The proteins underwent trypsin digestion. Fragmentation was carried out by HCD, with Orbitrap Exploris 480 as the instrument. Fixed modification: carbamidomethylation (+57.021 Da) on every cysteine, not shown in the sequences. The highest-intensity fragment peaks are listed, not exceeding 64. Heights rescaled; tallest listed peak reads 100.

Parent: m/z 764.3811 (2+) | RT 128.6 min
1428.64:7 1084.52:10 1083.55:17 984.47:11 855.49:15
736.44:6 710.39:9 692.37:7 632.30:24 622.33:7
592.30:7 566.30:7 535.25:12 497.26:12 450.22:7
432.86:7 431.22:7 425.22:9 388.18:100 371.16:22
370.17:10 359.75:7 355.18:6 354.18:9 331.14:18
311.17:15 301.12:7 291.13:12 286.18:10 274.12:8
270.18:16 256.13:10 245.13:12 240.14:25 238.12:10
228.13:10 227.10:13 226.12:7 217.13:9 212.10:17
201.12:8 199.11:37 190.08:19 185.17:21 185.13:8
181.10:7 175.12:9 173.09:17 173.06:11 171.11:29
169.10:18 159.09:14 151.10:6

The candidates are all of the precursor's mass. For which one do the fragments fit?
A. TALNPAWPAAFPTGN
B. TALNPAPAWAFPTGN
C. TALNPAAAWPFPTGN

Candidate C: TALNPAAAWPFPTGN.

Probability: 99%
Interpreted peaks: 159.09 -> W immonium | 173.06 -> y2-NH3 | 173.09 -> b2 | 190.08 -> y2 | 238.12 -> int. PTG-H2O | 240.14 -> int. PAA | 256.13 -> int. PTG | 286.18 -> b3 | 291.13 -> y3 | 311.17 -> int. PAAA | 354.18 -> int. NPAA | 355.18 -> int. AWP | 370.17 -> y4-H2O | 371.16 -> y4-NH3 | 388.18 -> y4 | 535.25 -> y5 | 622.33 -> b7-NH3 | 632.30 -> y6 | 692.37 -> b8-H2O | 710.39 -> b8